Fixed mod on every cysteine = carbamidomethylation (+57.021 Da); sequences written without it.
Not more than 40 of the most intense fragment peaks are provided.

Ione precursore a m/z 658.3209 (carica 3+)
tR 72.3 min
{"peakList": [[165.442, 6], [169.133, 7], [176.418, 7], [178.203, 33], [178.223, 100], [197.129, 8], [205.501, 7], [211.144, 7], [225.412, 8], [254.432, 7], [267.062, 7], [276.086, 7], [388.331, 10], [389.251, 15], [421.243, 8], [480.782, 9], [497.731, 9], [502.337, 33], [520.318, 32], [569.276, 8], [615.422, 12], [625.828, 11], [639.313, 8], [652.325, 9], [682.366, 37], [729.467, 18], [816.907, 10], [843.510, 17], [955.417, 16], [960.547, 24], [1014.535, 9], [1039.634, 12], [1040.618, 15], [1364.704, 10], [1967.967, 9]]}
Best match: IPFYMSTDCENLLK[GG]K (prob. 90%); alternatively IPFYMSTDCENLLKK[GG] (prob. 10%)
The doubt is over which residue is modified.
PTMs: a diglycine remnant of ubiquitin on K14 | Error: -1.3 ppm | Share of listed intensity explained: 22% | Bond coverage: 7 of 14 | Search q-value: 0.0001 | Residues the ladder does not order: I1-P2, F3-M5, S6-D8, C9-E10, K14-K15
Peak labels under the best match: 502.34 = y3, 729.47 = y5, 955.42 = b8, 389.25 = y2, 615.42 = y4, 652.33 = b5, 421.24 = y6-NH3++, 211.14 = b2

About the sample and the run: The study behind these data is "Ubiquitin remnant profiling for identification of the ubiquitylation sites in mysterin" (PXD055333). The sample analysed here came from Homo sapiens. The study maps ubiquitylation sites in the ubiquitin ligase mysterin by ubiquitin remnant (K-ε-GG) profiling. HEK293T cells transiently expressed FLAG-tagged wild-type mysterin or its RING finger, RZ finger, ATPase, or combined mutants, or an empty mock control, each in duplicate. Experimental condition: strain: HEK293T; material: cells; genotype: mysterin RING finger mutant (H4014N) overexpression; extract: K-ε-GG ubiquitin remnant peptide enrichment. The proteins underwent trypsin digestion. Setup: Orbitrap Fusion Lumos, HCD.